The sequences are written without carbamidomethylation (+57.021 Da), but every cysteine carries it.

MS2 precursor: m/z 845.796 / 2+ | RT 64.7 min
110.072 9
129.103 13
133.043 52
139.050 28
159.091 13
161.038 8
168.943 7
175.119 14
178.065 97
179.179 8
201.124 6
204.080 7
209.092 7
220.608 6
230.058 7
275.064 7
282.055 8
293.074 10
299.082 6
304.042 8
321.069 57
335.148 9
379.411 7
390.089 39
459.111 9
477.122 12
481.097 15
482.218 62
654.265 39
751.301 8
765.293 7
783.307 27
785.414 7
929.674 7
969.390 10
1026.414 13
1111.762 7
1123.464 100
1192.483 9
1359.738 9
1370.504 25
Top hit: CCCSPGWEGDFCR
Conf.: 99%
Chemical formula: C67H95N21O23S4
Matched intensity: 58%
Backbone bonds with an ion: 10 of 12
Taxon: Homo sapiens
Observed mass: 1689.577 Da
Residues whose order the peaks leave open: G9-D10
Annotated peaks:
1123.46	y9
482.22	y3
321.07	b2
133.04	a1
654.27	y5
783.31	y6
1370.50	y11
481.10	b3
175.12	y1
159.09	imm. W
1026.41	y8
293.07	a2
969.39	y7
335.15	y2
1192.48	y10-H2O
765.29	y6-H2O

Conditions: Source organism: Homo sapiens. Experimental condition: strain: primary human umbilical vein endothelial cells (HUVEC); material: cells; extract: nuclear protein fraction; treatment: untreated control; method: Q Exactive, data-dependent label-free. Protease for the digest: trypsin. Method used for fragmentation: HCD.